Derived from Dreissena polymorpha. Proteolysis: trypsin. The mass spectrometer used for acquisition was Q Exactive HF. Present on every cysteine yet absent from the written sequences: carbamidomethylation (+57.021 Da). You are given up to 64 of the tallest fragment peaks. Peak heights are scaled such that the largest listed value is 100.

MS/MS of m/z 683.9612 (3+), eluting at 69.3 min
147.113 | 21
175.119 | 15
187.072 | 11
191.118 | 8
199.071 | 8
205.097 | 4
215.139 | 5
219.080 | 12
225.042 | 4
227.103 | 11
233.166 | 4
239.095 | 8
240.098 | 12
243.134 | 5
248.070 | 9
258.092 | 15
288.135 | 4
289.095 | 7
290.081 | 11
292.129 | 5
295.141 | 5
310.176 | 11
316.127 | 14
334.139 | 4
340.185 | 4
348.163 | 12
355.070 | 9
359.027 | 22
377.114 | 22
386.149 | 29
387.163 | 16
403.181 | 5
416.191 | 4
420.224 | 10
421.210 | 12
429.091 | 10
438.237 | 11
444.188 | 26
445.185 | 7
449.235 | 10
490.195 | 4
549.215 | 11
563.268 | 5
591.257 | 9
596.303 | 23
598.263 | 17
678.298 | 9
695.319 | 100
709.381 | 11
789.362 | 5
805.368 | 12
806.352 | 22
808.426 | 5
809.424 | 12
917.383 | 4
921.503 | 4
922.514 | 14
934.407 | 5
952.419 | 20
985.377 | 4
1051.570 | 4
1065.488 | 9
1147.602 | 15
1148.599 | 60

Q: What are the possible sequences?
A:
1. EGFAGFSCEIEQPCQYK - confident, 99%

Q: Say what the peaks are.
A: {"147.113": "y1", "187.072": "b2", "205.097": "int(GF)", "215.139": "int(EI-CO)", "243.134": "int(EI)", "248.070": "int(SC)", "258.092": "int(PC)", "289.095": "int(CQ)", "290.081": "int(CE)", "292.129": "int(QY)", "310.176": "y2", "316.127": "b3-H2O", "334.139": "b3", "348.163": "y5++", "377.114": "int(SCE)", "386.149": "int(QPC)", "387.163": "b4-H2O", "420.224": "y3-H2O", "421.210": "y3-NH3", "438.237": "y3", "444.188": "b5-H2O", "490.195": "int(SCEI)", "549.215": "int(PCQY)", "591.257": "b6-H2O", "598.263": "y4", "695.319": "y5", "806.352": "y6-NH3", "934.407": "y7-H2O", "952.419": "y7", "985.377": "b9"}

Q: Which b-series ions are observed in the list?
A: b2, b3 and b9.

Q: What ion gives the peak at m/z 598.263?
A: Identity of m/z 598.263: y4 - the last 4 residues (CQYK), charge 1+.

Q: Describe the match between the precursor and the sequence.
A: Using the theoretical m/z of 683.9609, one obtains an error of +0.5 ppm.